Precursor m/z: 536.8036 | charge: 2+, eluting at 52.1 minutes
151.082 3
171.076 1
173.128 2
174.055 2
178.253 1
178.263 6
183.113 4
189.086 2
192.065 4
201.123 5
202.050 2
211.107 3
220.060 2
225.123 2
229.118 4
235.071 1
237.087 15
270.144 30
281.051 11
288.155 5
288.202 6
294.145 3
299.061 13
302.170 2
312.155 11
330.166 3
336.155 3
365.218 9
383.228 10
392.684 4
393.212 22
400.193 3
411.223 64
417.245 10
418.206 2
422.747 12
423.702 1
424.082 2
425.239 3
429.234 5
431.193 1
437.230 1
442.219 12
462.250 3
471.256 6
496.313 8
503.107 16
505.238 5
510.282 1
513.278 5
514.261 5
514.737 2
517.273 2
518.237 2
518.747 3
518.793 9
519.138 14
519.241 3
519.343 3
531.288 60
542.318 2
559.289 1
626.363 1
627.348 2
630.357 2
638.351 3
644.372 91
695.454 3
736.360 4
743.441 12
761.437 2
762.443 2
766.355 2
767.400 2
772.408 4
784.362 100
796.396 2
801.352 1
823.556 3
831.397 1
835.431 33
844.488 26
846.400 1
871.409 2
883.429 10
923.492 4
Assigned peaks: 288.202 y2 +RL, 417.245 y3 +E, 531.288 y4 +N, 644.372 y5 +I, 743.441 y6 +V, 844.488 y7 +T, 422.747 y7^2, 229.118 b2 +EV, 330.166 b3 +T, 429.234 b4 +V, 542.318 b5 +I, 471.256 b8^2 +NER, 513.278 y4-18, 514.261 y4-17, 626.363 y5-18, 627.348 y5-17, 211.107 b2-18, 312.155 b3-18, 411.223 b4-18, 638.351 b6-18, 767.400 b7-18, 923.492 b8-18, 462.250 b8-18^2, 201.123 a2, 302.170 a3, 400.193 int(NER)
Rank 1: EVTVINERL, probability 99%
Mods: none
Chemical formula: C46H81N13O16
Backbone bonds with an ion: 7 of 8
From protein: AN1-type zinc finger protein 1 (ZFAND1, Q8TCF1)
Location: 46-54
Species: Homo sapiens
Measured neutral mass: 1071.593 Da
Residues whose order the peaks leave open: E1-V2

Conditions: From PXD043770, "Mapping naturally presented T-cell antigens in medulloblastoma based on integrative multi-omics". The sample analysed here came from Homo sapiens. Recorded for this sample: material: brain tumor tissue; clinical group: medulloblastoma; extract: HLA class I immunoprecipitation (W6/32). Peptides analyzed as is, no protease digest. Fragmentation by CID; spectra measured on Orbitrap Fusion Lumos.